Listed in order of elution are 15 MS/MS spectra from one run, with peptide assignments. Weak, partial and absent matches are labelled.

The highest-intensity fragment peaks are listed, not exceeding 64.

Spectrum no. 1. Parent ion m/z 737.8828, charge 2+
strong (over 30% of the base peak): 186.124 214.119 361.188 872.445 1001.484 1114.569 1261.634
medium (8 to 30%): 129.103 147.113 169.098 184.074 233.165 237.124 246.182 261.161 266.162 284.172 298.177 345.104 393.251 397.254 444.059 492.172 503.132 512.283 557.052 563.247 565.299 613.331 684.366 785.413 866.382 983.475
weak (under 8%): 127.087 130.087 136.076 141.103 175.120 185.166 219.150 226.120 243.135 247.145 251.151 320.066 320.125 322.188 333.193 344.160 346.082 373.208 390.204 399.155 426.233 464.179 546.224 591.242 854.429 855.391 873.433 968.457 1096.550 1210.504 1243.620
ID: NVFIESTATDLHK
Confidence: secure
Peaks accounted for:
186.124: a2
1001.484: y9
214.119: b2
361.188: b3
1261.634: y11
1114.569: y10
872.445: y8
233.165: int(FI-CO)
284.172: y2
983.475: y9-H2O
397.254: y3
684.366: y6
613.331: y5
785.413: y7
129.103: y1-H2O
261.161: int(FI)
147.113: y1
266.162: y2-H2O
512.283: y4
1243.620: y11-H2O
251.151: int(LH)
390.204: int(FIE)
130.087: y1-NH3
1096.550: y10-H2O
219.150: int(VF-CO)
333.193: a3
854.429: y8-H2O
344.160: b3-NH3
247.145: int(VF)
243.135: int(IE)

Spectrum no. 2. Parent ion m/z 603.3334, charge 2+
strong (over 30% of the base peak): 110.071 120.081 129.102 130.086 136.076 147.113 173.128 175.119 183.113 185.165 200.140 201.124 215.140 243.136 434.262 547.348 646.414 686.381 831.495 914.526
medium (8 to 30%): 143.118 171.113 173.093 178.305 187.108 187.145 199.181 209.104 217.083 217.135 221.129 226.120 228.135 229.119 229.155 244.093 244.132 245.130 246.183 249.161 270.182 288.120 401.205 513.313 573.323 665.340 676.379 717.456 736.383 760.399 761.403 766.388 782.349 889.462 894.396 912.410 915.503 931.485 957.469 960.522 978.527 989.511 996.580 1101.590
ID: NLM(+15.99)NAVISTVK
Confidence: secure
Peaks accounted for:
129.102: y1-H2O
200.140: a2
831.495: y8
147.113: y1
434.262: y4
547.348: y5
130.086: y1-NH3
646.414: y6
978.527: y9
228.135: b2
717.456: y7
229.155: y2-NH3
246.183: y2
960.522: y9-H2O

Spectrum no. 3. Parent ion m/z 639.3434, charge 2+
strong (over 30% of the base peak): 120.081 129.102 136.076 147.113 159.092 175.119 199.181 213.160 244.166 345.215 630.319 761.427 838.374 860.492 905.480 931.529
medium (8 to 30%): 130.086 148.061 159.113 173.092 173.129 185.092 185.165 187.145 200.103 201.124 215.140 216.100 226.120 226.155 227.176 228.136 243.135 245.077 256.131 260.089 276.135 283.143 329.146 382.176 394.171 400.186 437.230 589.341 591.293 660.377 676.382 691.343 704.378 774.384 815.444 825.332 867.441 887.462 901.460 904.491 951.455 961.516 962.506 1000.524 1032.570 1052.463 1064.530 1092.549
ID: SGTTAVTAMITPK
Confidence: secure
Peaks accounted for:
761.427: y7
244.166: y2
129.102: y1-H2O
860.492: y8
345.215: y3
147.113: y1
931.529: y9
400.186: b5-H2O
329.146: b4-H2O
1032.570: y10
130.086: y1-NH3
660.377: y6
226.155: y2-H2O
589.341: y5

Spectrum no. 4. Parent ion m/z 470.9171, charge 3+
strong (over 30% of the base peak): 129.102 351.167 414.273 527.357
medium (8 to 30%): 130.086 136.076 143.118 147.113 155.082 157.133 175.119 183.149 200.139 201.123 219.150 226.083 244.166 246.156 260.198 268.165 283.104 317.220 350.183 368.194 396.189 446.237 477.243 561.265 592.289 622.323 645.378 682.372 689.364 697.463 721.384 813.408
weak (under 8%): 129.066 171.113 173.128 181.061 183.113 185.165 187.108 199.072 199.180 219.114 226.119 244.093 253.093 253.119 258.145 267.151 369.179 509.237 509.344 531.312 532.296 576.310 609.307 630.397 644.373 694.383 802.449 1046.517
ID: KVHDEIKDAEAR
Confidence: probable
Peaks accounted for:
561.265: y5
175.119: y1
592.289: y10++
246.156: y2
446.237: y4
689.364: y6
1046.517: y9
802.449: y7
609.307: b5

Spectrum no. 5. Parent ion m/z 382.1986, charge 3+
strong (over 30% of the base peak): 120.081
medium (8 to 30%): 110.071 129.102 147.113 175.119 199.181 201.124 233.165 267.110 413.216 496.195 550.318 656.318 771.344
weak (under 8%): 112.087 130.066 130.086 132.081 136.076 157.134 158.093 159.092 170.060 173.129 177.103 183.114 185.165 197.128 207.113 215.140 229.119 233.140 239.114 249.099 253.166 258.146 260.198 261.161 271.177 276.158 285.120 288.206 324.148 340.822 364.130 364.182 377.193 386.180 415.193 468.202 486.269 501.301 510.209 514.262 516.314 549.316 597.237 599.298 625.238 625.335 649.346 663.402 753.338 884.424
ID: FIIDGWHEK
Confidence: secure
Peaks accounted for:
120.081: imm. F
233.165: a2
110.071: imm. H
771.344: y6
413.216: y3
129.102: y1-H2O
267.110: int(HE)
496.195: int(DGWH)
656.318: y5
147.113: y1
201.124: int(ID-CO)
130.086: y1-NH3
159.092: imm. W
258.146: y2-H2O
229.119: int(ID)
249.099: int(HE-H2O)
276.158: y2
510.209: int(GWHE)
884.424: y7
239.114: int(HE-CO)
753.338: y6-H2O
130.066: y2-NH3++
261.161: b2
324.148: int(WH)
599.298: y4
207.113: y3++
386.180: y6++

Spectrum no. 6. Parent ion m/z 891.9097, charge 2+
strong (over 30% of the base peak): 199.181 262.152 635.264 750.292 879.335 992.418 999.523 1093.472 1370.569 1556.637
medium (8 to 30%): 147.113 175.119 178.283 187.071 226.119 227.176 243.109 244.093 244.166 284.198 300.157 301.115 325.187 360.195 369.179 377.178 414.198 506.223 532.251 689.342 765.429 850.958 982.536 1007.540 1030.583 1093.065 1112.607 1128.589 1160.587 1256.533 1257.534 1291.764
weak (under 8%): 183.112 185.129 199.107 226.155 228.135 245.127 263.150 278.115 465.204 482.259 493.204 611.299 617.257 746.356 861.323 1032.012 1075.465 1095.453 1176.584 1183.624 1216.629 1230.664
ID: ILGENYTIEDEEDSR
Confidence: secure
Peaks accounted for:
262.152: y2
1093.472: y9
879.335: y7
199.181: a2
992.418: y8
1556.637: y13
635.264: y5
750.292: y6
1370.569: y11
1257.534: y10 isotope
1256.533: y10
227.176: b2
175.119: y1
506.223: y4
187.071: int(GE)
301.115: int(GEN)
300.157: int(LGE)
377.178: y3
284.198: b3
244.093: int(EN)
414.198: int(LGEN)
617.257: y5-H2O
1075.465: y9-H2O
278.115: int(NY)
861.323: y7-H2O
245.127: y2-NH3

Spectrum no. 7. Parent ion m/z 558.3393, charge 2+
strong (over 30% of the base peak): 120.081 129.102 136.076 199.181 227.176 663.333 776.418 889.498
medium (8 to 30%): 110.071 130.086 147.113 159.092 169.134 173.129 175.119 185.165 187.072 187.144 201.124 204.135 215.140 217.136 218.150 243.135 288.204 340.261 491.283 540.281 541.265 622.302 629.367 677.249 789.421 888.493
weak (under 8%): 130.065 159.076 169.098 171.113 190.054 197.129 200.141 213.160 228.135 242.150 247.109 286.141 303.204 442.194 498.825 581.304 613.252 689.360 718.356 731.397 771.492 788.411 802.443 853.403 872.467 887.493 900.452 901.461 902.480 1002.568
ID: IILIGDSTVGK
Confidence: secure
Peaks accounted for:
199.181: a2
227.176: b2
889.498: y9
663.333: y7
129.102: y1-H2O
776.418: y8
147.113: y1
340.261: b3
204.135: y2
201.124: int(TV)
130.086: y1-NH3
491.283: y5
173.129: int(TV-CO)
303.204: y3
286.141: int(IGD)
171.113: int(IG)
872.467: y9-NH3

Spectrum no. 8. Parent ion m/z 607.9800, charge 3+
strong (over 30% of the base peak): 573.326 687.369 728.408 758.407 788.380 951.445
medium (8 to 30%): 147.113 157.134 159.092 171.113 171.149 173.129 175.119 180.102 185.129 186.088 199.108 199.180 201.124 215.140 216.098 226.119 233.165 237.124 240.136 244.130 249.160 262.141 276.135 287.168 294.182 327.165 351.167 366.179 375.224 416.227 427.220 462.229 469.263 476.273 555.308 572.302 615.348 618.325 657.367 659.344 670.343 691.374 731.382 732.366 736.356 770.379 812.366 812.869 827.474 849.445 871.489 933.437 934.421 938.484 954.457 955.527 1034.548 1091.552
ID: SNEKLSEYLANPTLDK
Confidence: secure
Peaks accounted for:
573.326: y5
758.407: y7
951.445: b8
788.380: b7
687.369: y6
871.489: y8
147.113: y1
427.220: int(PTLD)
375.224: y3
262.141: y2
572.302: b5
476.273: y4
933.437: b8-H2O
934.421: b8-NH3
199.108: int(PT)
659.344: b6
287.168: y5++
244.130: y2-H2O
201.124: int(LS)
157.134: int(LA-CO)
215.140: int(TL)
186.088: int(AN)
171.113: int(PT-CO)
1034.548: y9
670.343: y6-NH3
173.129: int(LS-CO)
185.129: int(LA)

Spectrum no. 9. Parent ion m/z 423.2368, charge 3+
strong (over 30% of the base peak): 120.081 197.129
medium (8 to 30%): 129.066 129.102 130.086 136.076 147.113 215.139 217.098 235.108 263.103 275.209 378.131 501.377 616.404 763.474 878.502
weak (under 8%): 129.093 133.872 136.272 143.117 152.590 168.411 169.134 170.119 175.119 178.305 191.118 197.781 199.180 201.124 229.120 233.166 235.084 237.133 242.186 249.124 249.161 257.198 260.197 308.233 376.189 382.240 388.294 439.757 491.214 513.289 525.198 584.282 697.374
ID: EIFDFDLLKK
Confidence: secure
Peaks accounted for:
120.081: imm. F
235.108: int(FD-CO)
129.102: y1-H2O
215.139: a2
263.103: int(FD)
616.404: y5
147.113: y1
378.131: int(DFD)
763.474: y6
878.502: y7
275.209: y2
501.377: y4
130.086: y1-NH3
376.189: int(IFD)
388.294: y3
229.120: int(DL)
491.214: int(DFDL)
382.240: y6++
242.186: int(LK)
201.124: int(DL-CO)
439.757: y7++
513.289: y8++
257.198: y2-H2O
525.198: int(FDFD)

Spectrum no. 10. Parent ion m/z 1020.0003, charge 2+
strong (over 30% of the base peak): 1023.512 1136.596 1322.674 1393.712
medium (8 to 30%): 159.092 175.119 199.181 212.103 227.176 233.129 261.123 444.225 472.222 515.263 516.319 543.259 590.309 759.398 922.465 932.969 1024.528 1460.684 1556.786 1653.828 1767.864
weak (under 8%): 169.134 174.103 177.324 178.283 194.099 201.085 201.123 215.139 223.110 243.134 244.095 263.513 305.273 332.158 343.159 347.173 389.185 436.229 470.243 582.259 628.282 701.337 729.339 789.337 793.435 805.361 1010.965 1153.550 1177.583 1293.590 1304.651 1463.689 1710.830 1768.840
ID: SSPGGPYAWLTYNEVLER
Confidence: secure
Peaks accounted for:
1322.674: y10
1136.596: y9
1023.512: y8
1393.712: y11
922.465: y7
175.119: y1
543.259: int(PGGPYA)
1653.828: y13
1767.864: y15
932.969: y16++
212.103: int(PGG)
759.398: y6
1556.786: y12
233.129: int(PY-CO)
159.092: imm. W
472.222: int(PGGPY)
261.123: int(PY)
516.319: y4
332.158: int(PYA)
243.134: int(LE)
215.139: int(LT)
343.159: int(NEV)
389.185: int(GPYA)
244.095: int(NE)

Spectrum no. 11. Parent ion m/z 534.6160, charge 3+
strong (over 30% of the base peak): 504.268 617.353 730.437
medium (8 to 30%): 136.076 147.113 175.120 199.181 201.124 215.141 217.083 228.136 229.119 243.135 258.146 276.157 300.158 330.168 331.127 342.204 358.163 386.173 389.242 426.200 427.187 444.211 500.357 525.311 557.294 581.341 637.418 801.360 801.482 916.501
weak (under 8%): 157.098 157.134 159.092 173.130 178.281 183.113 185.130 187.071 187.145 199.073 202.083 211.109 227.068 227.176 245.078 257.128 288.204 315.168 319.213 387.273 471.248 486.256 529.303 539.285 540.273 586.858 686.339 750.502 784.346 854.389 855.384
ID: LNSELEDALIDLEK
Confidence: secure
Peaks accounted for:
617.353: y5
504.268: y4
730.437: y6
389.242: y3
444.211: b4
147.113: y1
916.501: y8
276.157: y2
342.204: int(LID)
229.119: int(ID)
258.146: y2-H2O
201.124: int(ID-CO)
243.135: int(EL)
358.163: int(LED)
228.136: b2
426.200: b4-H2O
427.187: b4-NH3
217.083: int(SE)
801.360: b7
199.181: int(LI-CO)
215.141: int(EL-CO)
801.482: y7
330.168: int(SEL)
300.158: int(DAL)
331.127: int(NSE)
557.294: b5
202.083: int(NS)
245.078: int(ED)
486.256: y4-H2O
540.273: b5-NH3
855.384: b8-NH3
315.168: b3
854.389: b8-H2O
686.339: b6
539.285: b5-H2O
529.303: a5
227.068: int(ED-H2O)
199.073: int(SE-H2O)
157.134: int(AL-CO)
227.176: int(LI)
471.248: int(IDLE)
784.346: b7-NH3
187.071: int(DA)
211.109: b2-NH3
185.130: int(AL)

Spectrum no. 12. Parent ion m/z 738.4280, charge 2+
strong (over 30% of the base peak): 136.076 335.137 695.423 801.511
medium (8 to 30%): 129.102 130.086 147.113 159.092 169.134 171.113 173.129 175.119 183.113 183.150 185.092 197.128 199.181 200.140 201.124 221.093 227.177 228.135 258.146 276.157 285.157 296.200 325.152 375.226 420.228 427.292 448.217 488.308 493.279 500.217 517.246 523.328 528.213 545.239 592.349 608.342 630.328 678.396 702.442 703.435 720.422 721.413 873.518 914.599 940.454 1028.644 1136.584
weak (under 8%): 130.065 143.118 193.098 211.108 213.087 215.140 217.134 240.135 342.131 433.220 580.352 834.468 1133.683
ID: YGNINIVTLLVEK
Confidence: secure
Peaks accounted for:
136.076: imm. Y
335.137: b3
801.511: y7
702.442: y6
129.102: y1-H2O
1028.644: y9
147.113: y1
221.093: b2
914.599: y8
488.308: y4
427.292: int(IVTL)
258.146: y2-H2O
375.226: y3
276.157: y2
285.157: int(GNI)
420.228: a4
130.086: y1-NH3
545.239: b5-NH3
448.217: b4
193.098: a2

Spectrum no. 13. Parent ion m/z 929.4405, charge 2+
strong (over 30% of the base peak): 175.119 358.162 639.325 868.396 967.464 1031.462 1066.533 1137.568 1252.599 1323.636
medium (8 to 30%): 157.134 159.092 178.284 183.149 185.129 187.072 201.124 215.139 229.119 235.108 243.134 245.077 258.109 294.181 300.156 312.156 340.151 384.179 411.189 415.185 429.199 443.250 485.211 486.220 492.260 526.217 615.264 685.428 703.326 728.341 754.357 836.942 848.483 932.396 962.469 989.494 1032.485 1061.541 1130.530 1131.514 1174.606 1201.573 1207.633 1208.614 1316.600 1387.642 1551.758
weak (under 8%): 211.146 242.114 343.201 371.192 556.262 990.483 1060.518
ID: LEDLADAVVNDFAYM(+15.99)R
Confidence: secure
Peaks accounted for:
967.464: y8-CH4SO
358.162: b3
1252.599: y11-CH4SO
1066.533: y9-CH4SO
1137.568: y10-CH4SO
1031.462: y8
1323.636: y12-CH4SO
639.325: y5-CH4SO
868.396: y7-CH4SO
175.119: y1
300.156: int(DLA)
932.396: y7
1316.600: y11
243.134: b2
215.139: a2
1387.642: y12
1201.573: y10
1130.530: y9
703.326: y5
429.199: int(EDLA)
415.185: int(DLAD)
1551.758: y14-CH4SO
258.109: int(ADA)
728.341: b7
340.151: b3-H2O
492.260: y4-CH4SO
754.357: y6-CH4SO
371.192: int(LADA)
556.262: y4

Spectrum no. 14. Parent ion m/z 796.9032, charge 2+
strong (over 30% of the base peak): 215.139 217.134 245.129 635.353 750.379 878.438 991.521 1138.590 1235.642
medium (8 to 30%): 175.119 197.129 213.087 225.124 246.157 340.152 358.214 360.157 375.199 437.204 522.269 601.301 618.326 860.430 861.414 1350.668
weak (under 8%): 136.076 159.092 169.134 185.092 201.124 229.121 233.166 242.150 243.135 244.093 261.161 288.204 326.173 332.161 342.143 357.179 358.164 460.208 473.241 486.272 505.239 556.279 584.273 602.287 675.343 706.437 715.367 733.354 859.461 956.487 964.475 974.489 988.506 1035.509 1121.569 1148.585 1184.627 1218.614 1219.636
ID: ELDPFLQELFDAR
Confidence: secure
Peaks accounted for:
1235.642: y10
991.521: y8
878.438: y7
750.379: y6
1138.590: y9
217.134: int(PF-CO)
245.129: int(PF)
215.139: a2
246.157: y2
618.326: y10++
225.124: b2-H2O
1350.668: y11
861.414: y7-NH3
360.157: int(DPF)
175.119: y1
437.204: b4-H2O
340.152: b3-H2O
358.214: int(PFL)
860.430: y7-H2O
213.087: int(DP)
185.092: int(DP-CO)
584.273: b5-H2O
243.135: b2
233.166: int(FL-CO)
486.272: int(PFLQ)
473.241: int(LDPF)
602.287: b5
1218.614: y10-NH3
715.367: b6
358.164: b3
974.489: y8-NH3
1121.569: y9-NH3
261.161: int(FL)
229.121: int(LD)
201.124: int(LD-CO)
326.173: int(LDP)
733.354: y6-NH3
242.150: int(LQ)

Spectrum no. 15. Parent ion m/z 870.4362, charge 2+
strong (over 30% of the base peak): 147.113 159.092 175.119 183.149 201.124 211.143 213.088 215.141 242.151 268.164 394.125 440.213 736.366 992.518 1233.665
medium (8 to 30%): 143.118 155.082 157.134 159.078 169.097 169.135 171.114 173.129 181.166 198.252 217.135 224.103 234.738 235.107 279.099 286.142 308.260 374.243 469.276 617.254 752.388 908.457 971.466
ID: no confident match

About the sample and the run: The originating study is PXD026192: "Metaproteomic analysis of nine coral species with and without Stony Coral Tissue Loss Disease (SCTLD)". Conditions of this sample: organism: Pseudodiploria strigosa; material: coral nubbin (tissue with skeleton). Cleaved with trypsin. Data acquired on Orbitrap Fusion Lumos.